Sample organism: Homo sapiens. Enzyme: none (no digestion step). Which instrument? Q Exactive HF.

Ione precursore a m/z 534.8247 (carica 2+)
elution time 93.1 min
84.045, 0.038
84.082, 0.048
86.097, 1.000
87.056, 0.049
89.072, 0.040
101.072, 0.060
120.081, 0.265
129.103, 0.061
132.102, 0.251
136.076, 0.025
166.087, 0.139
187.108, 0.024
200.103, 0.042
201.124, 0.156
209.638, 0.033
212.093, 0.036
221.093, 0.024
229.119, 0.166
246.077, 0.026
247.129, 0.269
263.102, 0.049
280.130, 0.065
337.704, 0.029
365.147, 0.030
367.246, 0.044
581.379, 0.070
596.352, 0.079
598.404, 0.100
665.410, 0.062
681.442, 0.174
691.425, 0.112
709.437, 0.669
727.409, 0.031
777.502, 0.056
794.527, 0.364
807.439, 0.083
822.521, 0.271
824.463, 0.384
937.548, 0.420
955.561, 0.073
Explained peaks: 84.045 imm Q-NH3; 86.097 imm L/I; 101.072 imm Q; 132.102 y1; 229.119 y2-H2O; 247.129 y2; 367.246 b3; 581.379 b5; 596.352 internal-PRLTQ; 681.442 a6; 691.425 b6-H2O; 709.437 b6; 794.527 a7; 822.521 b7; 937.548 b8; 955.561 y8
Proposed peptide: LPRLTQLDL
Probability: 0.99
Next best: none
PTMs: none; Elemental formula: C48H85N13O14; Calculated mass: 1067.6339 Da; Precursor mass error: +0.9 ppm; Share of listed intensity explained: 69%; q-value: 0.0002; From protein: Leucine-rich repeats and immunoglobulin-like domains protein 1 (LRIG1, Q96JA1); Position in protein: 210-218; Taxon: Homo sapiens; Observed mass: 1067.635 Da